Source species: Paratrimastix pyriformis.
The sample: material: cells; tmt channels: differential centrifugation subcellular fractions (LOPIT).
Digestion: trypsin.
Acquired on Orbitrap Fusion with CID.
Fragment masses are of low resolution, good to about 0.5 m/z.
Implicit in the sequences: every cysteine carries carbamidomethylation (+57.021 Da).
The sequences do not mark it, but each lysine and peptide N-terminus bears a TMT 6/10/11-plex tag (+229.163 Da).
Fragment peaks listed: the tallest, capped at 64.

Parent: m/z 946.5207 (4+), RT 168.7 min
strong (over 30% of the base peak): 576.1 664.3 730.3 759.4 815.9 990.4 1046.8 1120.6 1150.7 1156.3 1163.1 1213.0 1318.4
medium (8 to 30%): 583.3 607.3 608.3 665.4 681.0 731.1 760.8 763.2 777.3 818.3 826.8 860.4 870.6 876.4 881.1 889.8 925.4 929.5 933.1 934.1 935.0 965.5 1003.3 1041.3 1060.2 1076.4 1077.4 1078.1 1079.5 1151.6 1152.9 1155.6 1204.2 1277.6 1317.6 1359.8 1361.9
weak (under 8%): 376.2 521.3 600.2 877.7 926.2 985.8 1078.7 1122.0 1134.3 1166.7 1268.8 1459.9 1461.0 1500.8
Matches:
* ITATFTTNAPLVGLPQVTIAGQPAEVDALGPTSFR	0.90
Calculated mass: 3782.0457 Da
From protein: Protein kinase domain-containing protein (PAPYR_9454, A0ABQ8U8A8)
Protein's organism: Paratrimastix pyriformis
Order not shown by the fragments: I1-N8, L11-G13, P15-A20, G21-Q22, P23-A28, P31-R35
Assigned peaks: 607.3 is y5, 608.3 is y5 iso1, 664.3 is y6, 665.4 is y6 iso1, 759.4 is y7-18 or b13^2, 777.3 is y7, 965.5 is b7 or y19^2, 1078.1 is y21^2, 1079.5 is b8, 1120.6 is b20^2, 1134.3 is y22^2, 1150.7 is b9, 1151.6 is b9 iso1, 1213.0 is b22^2, 1268.8 is y25^2, 1317.6 is y26^2, 1359.8 is y13